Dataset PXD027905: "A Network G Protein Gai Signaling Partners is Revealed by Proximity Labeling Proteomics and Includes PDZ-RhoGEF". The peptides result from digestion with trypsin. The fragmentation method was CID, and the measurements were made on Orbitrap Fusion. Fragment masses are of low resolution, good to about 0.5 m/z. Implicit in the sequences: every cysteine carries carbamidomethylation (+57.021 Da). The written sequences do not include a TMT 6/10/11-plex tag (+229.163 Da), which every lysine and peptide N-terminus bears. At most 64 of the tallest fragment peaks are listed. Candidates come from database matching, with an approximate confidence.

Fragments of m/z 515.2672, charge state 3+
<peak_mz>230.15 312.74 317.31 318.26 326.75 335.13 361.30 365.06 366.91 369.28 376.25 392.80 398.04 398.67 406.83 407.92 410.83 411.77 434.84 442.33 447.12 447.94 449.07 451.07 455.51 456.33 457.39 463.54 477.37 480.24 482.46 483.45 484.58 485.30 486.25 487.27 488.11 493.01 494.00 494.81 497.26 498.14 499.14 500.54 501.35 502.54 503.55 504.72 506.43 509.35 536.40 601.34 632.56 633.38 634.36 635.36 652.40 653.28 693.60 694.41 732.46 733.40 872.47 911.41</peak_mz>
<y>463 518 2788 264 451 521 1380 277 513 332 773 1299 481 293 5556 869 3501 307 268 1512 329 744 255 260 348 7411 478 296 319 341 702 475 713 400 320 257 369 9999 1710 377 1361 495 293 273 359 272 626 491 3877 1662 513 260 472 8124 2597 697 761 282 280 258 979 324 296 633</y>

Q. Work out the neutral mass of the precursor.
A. Take the m/z, subtract 1.00728, multiply what remains by 3, and you get 1542.780 Da.

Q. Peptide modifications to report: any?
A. Negative.

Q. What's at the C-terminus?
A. The residue is lysine (K).

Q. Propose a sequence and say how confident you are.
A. GNNHCVPCK
Reliability: 98%

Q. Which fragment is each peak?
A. 633.38 = y(3), 456.33 = b(6) 2+, 406.83 = b(5) 2+, 317.31 = y(3) 2+, 509.35 = p-H2O 3+, 497.26 = b(3)-H2O, 732.46 = y(4), 376.25 = y(1), 652.40 = b(4), 911.41 = b(6), 536.40 = y(2), 498.14 = b(3)-H2O M+1, 326.75 = b(4) 2+, 733.40 = y(4) M+1, 653.28 = b(4) M+1